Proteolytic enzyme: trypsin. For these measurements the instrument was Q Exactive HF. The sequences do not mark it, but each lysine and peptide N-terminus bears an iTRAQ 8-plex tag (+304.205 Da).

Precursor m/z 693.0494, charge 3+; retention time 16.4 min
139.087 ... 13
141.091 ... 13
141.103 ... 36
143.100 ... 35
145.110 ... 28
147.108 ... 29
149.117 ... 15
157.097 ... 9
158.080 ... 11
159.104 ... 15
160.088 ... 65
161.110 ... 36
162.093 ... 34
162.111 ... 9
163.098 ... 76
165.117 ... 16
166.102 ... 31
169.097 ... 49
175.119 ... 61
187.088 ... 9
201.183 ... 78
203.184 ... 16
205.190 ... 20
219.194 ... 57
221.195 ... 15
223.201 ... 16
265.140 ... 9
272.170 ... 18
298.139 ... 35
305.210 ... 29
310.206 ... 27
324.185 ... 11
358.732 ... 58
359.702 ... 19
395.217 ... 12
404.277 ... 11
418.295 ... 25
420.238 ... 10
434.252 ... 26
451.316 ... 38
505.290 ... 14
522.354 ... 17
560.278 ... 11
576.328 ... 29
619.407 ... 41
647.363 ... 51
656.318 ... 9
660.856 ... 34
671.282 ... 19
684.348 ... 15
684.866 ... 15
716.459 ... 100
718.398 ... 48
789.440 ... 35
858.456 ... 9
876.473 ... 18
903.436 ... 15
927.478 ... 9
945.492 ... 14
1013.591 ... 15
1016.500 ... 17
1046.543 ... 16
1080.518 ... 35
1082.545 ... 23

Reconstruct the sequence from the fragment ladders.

Since the precursor at m/z 693.0494 has charge 3+, its neutral mass is 2076.126 Da.

y ions in order from the C-terminus, measured from water plus a proton (19.018):
y1 451.316: +432.298 = K(+304.21)
y2 522.354: +71.038 = A
y3 619.407: +97.053 = P
y4 716.459: +97.052 = P
y ion 1013.591: +297.132 = an unassigned stretch
Difference between MH+ and the last y ion: 1063.54 = an unassigned stretch

For the b series, read from the N-terminus and start from a proton (1.007):
b1 434.252: +433.245 = E with the terminal +304.21
b2 505.290: +71.038 = A
b3 576.328: +71.038 = A
b4 647.363: +71.035 = A
b5 718.398: +71.035 = A
b6 789.440: +71.042 = A
b7 876.473: +87.033 = S

Given the precursor mass, the b ion at 876.473 and the y ion at 1013.591 break bonds that are 188.08 apart: a gap (could be G + M, or S + T, in either order)

Result: EAAAAAS[gap 188.08][gap 297.132]PPAK, incomplete where a mass is shown.

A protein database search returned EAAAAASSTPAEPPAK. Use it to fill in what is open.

ST weighs 188.080, for the gap of 188.08.
PAE weighs 297.132, for the gap of 297.132.
Calculated mass 2076.131 Da; observed 2076.126 Da.

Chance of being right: 0.99
Fragment assignments:
716.46  y4+
358.73  y4++
647.36  b4+
718.40  b5+
619.41  y3+
451.32  y1+
298.14  internal-PAE
789.44  b6+
305.21  whole tag
576.33  b3+
310.21  y3++
434.25  b1+
876.47  b7+
522.35  y2+
1046.54  b9-H2O+
1013.59  y7+
505.29  b2+
945.49  b8-H2O+
858.46  b7-H2O+